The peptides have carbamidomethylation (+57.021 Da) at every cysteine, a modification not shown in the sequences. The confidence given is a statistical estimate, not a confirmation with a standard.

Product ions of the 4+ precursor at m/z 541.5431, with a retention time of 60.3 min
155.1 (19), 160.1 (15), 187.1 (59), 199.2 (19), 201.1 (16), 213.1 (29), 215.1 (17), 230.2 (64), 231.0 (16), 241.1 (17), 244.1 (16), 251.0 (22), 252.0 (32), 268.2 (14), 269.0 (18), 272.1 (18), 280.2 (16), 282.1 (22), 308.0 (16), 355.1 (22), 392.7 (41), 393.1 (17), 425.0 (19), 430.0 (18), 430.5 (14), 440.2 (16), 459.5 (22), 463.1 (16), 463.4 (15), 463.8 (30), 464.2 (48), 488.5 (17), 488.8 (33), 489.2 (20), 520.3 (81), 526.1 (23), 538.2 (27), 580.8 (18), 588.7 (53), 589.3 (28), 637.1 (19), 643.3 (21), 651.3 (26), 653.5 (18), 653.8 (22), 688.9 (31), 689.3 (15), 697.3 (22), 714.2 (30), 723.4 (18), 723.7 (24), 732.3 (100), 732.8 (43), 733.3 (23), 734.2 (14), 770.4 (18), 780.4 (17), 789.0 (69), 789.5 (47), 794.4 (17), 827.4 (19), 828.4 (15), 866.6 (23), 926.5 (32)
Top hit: GGEETLLSAEHIVIATGGRPR - firm, 99%
Mods: none | Formula: C92H155N29O31 | Calculated monoisotopic mass: 2162.1444 Da | Precursor error: -0.5 ppm | Intensity explained: 32% | Cleavages seen: 12 of 20 | Measured neutral mass: 2162.143 Da | Order taken from the database: G1-E3, E4-L6, T16-R19, P20-R21
Fragment ions: 244.1 -> b3; 272.1 -> y2; 355.1 -> b4-H2O; 488.8 -> y14³⁺; 520.3 -> y10²⁺; 588.7 -> y11²⁺; 643.3 -> y6; 653.5 -> y12²⁺; 688.9 -> y13²⁺; 714.2 -> y7; 732.3 -> y14²⁺; 789.0 -> y15²⁺; 827.4 -> y8; 926.5 -> y9

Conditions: Protease for the digest: trypsin. Fragmentation: HCD. Fragment tolerance: 0.5 m/z.